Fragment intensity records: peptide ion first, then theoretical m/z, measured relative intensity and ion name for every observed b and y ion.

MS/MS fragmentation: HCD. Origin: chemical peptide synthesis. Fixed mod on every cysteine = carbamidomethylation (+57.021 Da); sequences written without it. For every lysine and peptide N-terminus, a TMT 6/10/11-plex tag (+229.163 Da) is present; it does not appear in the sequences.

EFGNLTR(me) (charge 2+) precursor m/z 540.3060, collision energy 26
189.135 = 100% y1
891.477 = 62% b6
359.213 = 39% b1
721.399 = 37% y6
677.346 = 36% b4
790.430 = 35% b5
506.281 = 13% b2
574.331 = 12% y5
563.303 = 11% b3
290.182 = 5% y2
517.309 = 5% y4

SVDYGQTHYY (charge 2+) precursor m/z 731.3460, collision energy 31
980.489 = 100% b7
559.277 = 86% b8^2
879.441 = 68% b6
531.298 = 62% b3
640.809 = 32% b9^2
751.382 = 26% b5
482.203 = 25% y3
694.361 = 25% b4
345.145 = 15% y2
931.394 = 8% y7
317.202 = 7% b1
416.271 = 7% b2
583.251 = 7% y4
1117.548 = 6% b8
182.081 = 2% y1
1046.421 = 1% y8

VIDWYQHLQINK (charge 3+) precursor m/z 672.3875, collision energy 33
586.309 = 100% b7^2
731.461 = 73% y4
490.319 = 69% y2
603.403 = 63% y3
491.306 = 53% y6^2
557.350 = 47% b3
1034.551 = 42% b6
642.851 = 41% b8^2
706.880 = 37% b9^2
844.545 = 31% y5
743.429 = 25% b4
376.276 = 22% y1
906.492 = 17% b5
329.239 = 13% b1
729.906 = 11% y9^2
763.422 = 9% b10^2
442.323 = 7% b2
981.604 = 7% y6
555.335 = 4% y7^2
422.776 = 3% y5^2
636.867 = 3% y8^2
843.962 = 3% y11^2
1171.610 = 3% b7
820.443 = 2% b11^2
366.234 = 1% y4^2
787.420 = 1% y10^2
1109.663 = 1% y7

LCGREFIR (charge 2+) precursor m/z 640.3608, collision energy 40
175.119 = 100% y1
343.254 = 30% b1
435.271 = 18% y3
503.285 = 13% b2
564.314 = 9% y4
992.518 = 8% b6
358.707 = 7% b4^2
496.763 = 6% b6^2
553.305 = 6% b7^2
560.306 = 6% b3
716.407 = 6% b4
288.203 = 5% y2
937.467 = 5% y7
777.437 = 3% y6
469.237 = 2% y7^2
720.415 = 2% y5